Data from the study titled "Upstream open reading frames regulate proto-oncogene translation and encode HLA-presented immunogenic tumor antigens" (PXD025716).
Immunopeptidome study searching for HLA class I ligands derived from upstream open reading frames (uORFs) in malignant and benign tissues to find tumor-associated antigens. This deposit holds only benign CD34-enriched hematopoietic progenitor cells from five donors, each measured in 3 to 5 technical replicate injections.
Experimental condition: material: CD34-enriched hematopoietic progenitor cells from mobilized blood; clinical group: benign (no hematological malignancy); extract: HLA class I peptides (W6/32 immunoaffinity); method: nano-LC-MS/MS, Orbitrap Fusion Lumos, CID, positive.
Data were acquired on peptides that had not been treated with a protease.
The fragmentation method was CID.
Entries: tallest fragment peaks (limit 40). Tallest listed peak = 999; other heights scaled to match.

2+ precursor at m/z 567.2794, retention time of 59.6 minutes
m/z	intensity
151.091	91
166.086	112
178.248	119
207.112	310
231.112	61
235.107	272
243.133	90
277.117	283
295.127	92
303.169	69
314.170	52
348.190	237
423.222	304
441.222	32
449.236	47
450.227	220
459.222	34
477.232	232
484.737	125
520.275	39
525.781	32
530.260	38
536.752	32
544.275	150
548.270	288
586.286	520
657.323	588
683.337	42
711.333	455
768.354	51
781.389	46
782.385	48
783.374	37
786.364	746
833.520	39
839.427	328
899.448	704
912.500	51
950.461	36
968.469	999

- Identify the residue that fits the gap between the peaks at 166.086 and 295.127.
  The spacing of 129.041 matches glutamate (E), whose residue mass is 129.043.

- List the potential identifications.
  - AYLEAYKEF, 99%

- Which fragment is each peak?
  968.469	b8
786.364	y6
899.448	y7
657.323	y5
586.286	y4
711.333	b6
839.427	b7
207.112	a2
423.222	y3
548.270	b5
277.117	y2-18
235.107	b2
348.190	b3
477.232	b4
450.227	y7^2
484.737	b8^2
166.086	y1
295.127	y2
243.133	internal-LE
314.170	internal-LEA
768.354	y6-18
449.236	a4
683.337	a6
520.275	a5
530.260	b5-18
950.461	b8-18
459.222	b4-18
441.222	y7-18^2

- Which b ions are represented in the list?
  b2, b3, b4, b5, b6, b7 and b8.

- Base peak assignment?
  The ion b8 gives the peak at m/z 968.469; it corresponds to the first 8 residues (AYLEAYKE), charge 1+.